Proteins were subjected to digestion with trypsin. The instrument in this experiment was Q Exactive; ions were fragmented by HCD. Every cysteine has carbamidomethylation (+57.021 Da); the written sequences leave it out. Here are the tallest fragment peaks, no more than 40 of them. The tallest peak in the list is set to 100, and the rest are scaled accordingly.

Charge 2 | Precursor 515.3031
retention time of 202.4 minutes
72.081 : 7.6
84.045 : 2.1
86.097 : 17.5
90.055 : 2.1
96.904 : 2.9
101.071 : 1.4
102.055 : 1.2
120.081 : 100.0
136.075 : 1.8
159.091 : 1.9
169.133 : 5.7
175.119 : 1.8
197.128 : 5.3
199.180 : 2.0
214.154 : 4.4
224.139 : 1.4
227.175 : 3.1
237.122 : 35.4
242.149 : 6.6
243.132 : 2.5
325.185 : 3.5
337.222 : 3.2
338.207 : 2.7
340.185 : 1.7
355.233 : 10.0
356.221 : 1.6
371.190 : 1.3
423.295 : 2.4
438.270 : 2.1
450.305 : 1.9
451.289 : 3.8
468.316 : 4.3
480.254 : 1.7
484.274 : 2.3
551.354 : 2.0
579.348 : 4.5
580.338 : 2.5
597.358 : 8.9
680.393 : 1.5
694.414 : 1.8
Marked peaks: imm F at 120.08; y2 at 237.12; imm L/I at 86.10; b3 at 355.23; b5 at 597.36; imm V at 72.08; b2 at 242.15; int PV-CO at 169.13; int PV at 197.13; b5-H2O at 579.35; a2 at 214.15; b4 at 468.32; b4-NH3 at 451.29; b3-H2O at 337.22; int IL at 227.18; b3-NH3 at 338.21; int IE at 243.13; y1 at 90.06; imm E-H2O at 84.05; int IL-CO at 199.18; b4-H2O at 450.31; b6 at 694.41; int IEP at 340.19; a1 at 101.07; b2-H2O at 224.14; imm E at 102.06
ID: QILIEPVFA
Conf.: 0.99
Mods: none
Theoretical neutral mass: 1028.5906 Da
Error: +1.0 ppm
Intensity explained: 89%
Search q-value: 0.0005
Observed mass: 1028.592 Da
Cleavage: one end was not made by the enzyme